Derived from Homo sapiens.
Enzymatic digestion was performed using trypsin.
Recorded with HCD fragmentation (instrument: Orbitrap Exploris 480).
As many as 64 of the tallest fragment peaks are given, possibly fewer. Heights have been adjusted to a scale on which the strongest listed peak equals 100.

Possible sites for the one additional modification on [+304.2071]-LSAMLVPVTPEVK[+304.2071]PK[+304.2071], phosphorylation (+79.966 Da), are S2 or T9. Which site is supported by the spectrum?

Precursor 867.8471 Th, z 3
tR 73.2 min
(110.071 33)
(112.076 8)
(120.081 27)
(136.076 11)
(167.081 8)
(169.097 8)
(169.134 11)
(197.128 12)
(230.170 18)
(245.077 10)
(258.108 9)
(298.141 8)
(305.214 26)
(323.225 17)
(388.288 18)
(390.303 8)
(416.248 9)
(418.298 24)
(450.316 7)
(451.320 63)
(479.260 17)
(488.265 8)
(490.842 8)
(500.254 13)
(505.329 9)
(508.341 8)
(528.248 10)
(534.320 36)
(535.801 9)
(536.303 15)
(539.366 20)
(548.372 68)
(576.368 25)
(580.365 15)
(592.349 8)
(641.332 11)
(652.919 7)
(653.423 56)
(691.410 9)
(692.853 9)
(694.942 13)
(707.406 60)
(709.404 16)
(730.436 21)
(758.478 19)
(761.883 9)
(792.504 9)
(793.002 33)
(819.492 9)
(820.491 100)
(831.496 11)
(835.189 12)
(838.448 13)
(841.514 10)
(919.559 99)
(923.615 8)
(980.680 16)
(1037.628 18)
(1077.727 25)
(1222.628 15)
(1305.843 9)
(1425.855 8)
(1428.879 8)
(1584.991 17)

Assigned site T9: [+304.2071]-LSAMLVPVT[+79.9663]PEVK[+304.2071]PK[+304.2071]. Evidence: b4 at 707.406, b5 at 820.491 and b6 at 919.559. Fits T9. Does not fit S2.

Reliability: very strong
Fragment matches:
m/z 169.134: int. VP-CO
m/z 197.128: int. VP
m/z 305.214: whole tag
m/z 390.303: a1
m/z 418.298: b1
m/z 451.320: y1
m/z 490.842: y3++
m/z 505.329: b2
m/z 548.372: y2
m/z 576.368: b3
m/z 653.423: y6++
m/z 694.942: y7-H3PO4++
m/z 707.406: b4
m/z 758.478: int. PEVK[+304.2071]
m/z 793.002: y9-H3PO4++
m/z 820.491: b5
m/z 835.189: precursor-H3PO4+++
m/z 919.559: b6
m/z 980.680: y3
m/z 1305.843: y6
m/z 1584.991: y9-H3PO4